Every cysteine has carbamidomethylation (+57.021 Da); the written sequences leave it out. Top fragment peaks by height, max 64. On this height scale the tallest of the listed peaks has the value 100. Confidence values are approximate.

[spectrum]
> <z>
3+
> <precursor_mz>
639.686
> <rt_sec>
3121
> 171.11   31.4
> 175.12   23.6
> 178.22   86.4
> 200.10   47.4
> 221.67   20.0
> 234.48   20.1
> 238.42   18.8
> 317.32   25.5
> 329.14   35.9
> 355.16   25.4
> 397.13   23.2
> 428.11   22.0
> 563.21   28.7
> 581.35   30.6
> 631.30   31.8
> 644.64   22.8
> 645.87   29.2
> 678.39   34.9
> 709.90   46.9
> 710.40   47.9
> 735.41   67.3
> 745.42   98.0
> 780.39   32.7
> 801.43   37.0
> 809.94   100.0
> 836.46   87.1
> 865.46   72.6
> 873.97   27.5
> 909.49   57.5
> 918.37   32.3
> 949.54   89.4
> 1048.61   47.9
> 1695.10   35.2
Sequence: VAQEAGAELVLTGFDRLK (almost certain)
Modifications: none
Formula: C85H141N23O27
Calculated mass: 1916.0367 Da
Taxon: Mycolicibacterium smegmatis
Neutral mass: 1916.036 Da
Order taken from the database: G6-A7, F14-K18
Peak annotations: 809.94 [y15++]; 745.42 [y14++]; 949.54 [y8]; 836.46 [y7]; 865.46 [y16-NH3++]; 735.41 [y6]; 909.49 [y17++]; 1048.61 [y9]; 710.40 [y13++ 13C]; 200.10 [internal AQ]; 709.90 [y13++]; 801.43 [y15-NH3++]; 329.14 [internal AQE]; 678.39 [y5]; 171.11 [b2]; 581.35 [y10++]; 645.87 [y11++]; 873.97 [y16++]

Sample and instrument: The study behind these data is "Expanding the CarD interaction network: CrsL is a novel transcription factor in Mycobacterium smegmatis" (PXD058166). Sample source (organism): Mycolicibacterium smegmatis. Recorded for this sample: material: cells; genotype: ApeB-FLAG; treatment: anhydrotetracycline induction; dose: 10 ng/mL anhydrotetracycline; time: stationary phase (24 h); medium: Middlebrook 7H9 with 0.2% glycerol and 0.05% Tween 80; extract: anti-FLAG immunoprecipitation eluate. Proteins were digested with trypsin. Tandem mass spectra were obtained on Orbitrap Fusion Lumos by means of HCD fragmentation.